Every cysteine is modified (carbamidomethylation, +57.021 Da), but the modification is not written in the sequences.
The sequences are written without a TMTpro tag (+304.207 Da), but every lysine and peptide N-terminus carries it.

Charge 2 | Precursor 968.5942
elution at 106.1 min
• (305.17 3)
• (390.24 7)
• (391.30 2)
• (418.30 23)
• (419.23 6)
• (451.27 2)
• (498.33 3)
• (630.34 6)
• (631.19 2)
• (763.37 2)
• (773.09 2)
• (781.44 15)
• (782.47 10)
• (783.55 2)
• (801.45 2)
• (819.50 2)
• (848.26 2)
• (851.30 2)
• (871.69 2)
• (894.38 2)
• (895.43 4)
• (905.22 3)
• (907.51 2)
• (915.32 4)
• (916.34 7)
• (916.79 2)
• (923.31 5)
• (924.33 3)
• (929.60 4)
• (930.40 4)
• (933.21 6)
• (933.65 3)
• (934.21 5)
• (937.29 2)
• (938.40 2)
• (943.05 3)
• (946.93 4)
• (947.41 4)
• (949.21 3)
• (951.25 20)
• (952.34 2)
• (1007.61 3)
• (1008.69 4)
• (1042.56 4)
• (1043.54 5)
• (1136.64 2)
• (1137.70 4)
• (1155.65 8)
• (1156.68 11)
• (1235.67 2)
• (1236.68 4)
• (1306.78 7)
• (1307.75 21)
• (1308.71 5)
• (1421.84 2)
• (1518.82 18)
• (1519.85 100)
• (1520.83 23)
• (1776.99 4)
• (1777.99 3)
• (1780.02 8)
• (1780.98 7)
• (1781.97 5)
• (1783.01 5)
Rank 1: IPDAVELLPSVPLLR
Confidence: 99%
Mods: only the fixed ones | Calculated monoisotopic mass: 1935.1729 Da | Explained intensity: 26% | Protein's organism: Streptomyces formicae | Precursor neutral mass: 1935.174 Da
Annotated peaks:
• (305.17 3) unassigned
• (390.24 7) a1
• (391.30 2) unassigned
• (418.30 23) b1
• (419.23 6) b1 isotope
• (451.27 2) unassigned
• (498.33 3) y4
• (630.34 6) b3
• (631.19 2) b3 isotope
• (763.37 2) y7-18
• (773.09 2) unassigned
• (781.44 15) y7
• (782.47 10) unassigned
• (783.55 2) unassigned
• (801.45 2) unassigned
• (819.50 2) unassigned
• (848.26 2) unassigned
• (851.30 2) unassigned
• (871.69 2) unassigned
• (894.38 2) unassigned
• (895.43 4) unassigned
• (905.22 3) unassigned
• (907.51 2) unassigned
• (915.32 4) unassigned
• (916.34 7) unassigned
• (916.79 2) unassigned
• (923.31 5) unassigned
• (924.33 3) unassigned
• (929.60 4) b6
• (930.40 4) unassigned
• (933.21 6) unassigned
• (933.65 3) unassigned
• (934.21 5) unassigned
• (937.29 2) unassigned
• (938.40 2) unassigned
• (943.05 3) unassigned
• (946.93 4) unassigned
• (947.41 4) unassigned
• (949.21 3) unassigned
• (951.25 20) unassigned
• (952.34 2) unassigned
• (1007.61 3) y9
• (1008.69 4) unassigned
• (1042.56 4) b7
• (1043.54 5) unassigned
• (1136.64 2) y10
• (1137.70 4) b8-18
• (1155.65 8) b8
• (1156.68 11) unassigned
• (1235.67 2) unassigned
• (1236.68 4) unassigned
• (1306.78 7) y12
• (1307.75 21) unassigned
• (1308.71 5) unassigned
• (1421.84 2) y13
• (1518.82 18) y14
• (1519.85 100) unassigned
• (1520.83 23) unassigned
• (1776.99 4) unassigned
• (1777.99 3) unassigned
• (1780.02 8) unassigned
• (1780.98 7) unassigned
• (1781.97 5) unassigned
• (1783.01 5) unassigned

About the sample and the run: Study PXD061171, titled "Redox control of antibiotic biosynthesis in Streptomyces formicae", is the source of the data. The sample is from Streptomyces formicae. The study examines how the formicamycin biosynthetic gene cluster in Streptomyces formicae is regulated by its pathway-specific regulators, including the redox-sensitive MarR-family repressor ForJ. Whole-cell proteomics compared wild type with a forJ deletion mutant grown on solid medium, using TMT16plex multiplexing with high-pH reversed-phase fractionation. Experimental condition: material: whole-cell biomass; medium: SFM agar; time: 5 days growth. Protease for the digest: trypsin. The mass spectrometer used was Orbitrap Eclipse, with CID as the fragmentation method. Fragments were measured at unit resolution, so match them within 0.5 m/z.